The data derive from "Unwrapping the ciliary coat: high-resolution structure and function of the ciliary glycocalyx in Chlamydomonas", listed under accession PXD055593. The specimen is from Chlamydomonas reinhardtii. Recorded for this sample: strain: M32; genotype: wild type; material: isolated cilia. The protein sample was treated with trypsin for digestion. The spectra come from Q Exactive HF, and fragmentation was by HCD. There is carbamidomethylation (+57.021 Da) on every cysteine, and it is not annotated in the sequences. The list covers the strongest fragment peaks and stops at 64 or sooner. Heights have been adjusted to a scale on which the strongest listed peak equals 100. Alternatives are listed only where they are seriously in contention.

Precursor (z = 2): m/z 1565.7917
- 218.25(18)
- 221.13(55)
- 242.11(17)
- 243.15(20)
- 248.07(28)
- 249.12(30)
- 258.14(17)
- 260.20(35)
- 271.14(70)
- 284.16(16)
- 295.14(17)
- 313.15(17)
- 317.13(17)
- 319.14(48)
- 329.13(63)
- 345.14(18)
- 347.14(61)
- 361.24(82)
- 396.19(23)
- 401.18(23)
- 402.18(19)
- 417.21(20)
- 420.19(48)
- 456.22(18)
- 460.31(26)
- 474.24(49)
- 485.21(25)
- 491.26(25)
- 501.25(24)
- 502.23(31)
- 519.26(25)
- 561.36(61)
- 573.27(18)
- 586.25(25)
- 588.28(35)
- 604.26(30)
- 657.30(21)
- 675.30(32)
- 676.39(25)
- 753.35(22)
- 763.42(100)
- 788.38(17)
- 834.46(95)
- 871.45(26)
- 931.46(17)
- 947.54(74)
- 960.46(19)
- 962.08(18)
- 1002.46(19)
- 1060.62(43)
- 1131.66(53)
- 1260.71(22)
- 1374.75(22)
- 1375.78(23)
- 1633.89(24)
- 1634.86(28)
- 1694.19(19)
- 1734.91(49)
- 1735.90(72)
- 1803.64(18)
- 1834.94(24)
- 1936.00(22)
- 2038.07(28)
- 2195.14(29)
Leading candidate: TFNGVCSVASATTVTGTTNEALLASDTVTLK with an M+1 precursor
Posterior probability: 55%
Next best: TFNGVCSVASATTVTGTTN[Deamidated]EALLASDTVTLK - 15%; other - 30%
Annotation (best match): 763.42 [y7+], 834.46 [y8+], 361.24 [y3+], 947.54 [y9+], 1735.90 [y17+ isotope], 271.14 [int(NGV)], 329.13 [int(VCS-H2O)], 561.36 [y5+], 347.14 [int(VCS)], 221.13 [a2+], 1131.66 [y11+], 1734.91 [y17+], 319.14 [int(FNG)], 420.19 [b4+], 1060.62 [y10+], 260.20 [y2+], 502.23 [b5-NH3+], 249.12 [b2+], 248.07 [int(CS)], 460.31 [y4+], 676.39 [y6+], 519.26 [b5+], 491.26 [a5+], 501.25 [b5-H2O+], 1633.89 [y16+], 1260.71 [y12+], 1374.75 [y13+], 402.18 [b4-H2O+], 345.14 [int(TNE)], 258.14 [int(SVA)], 317.13 [int(GVC)]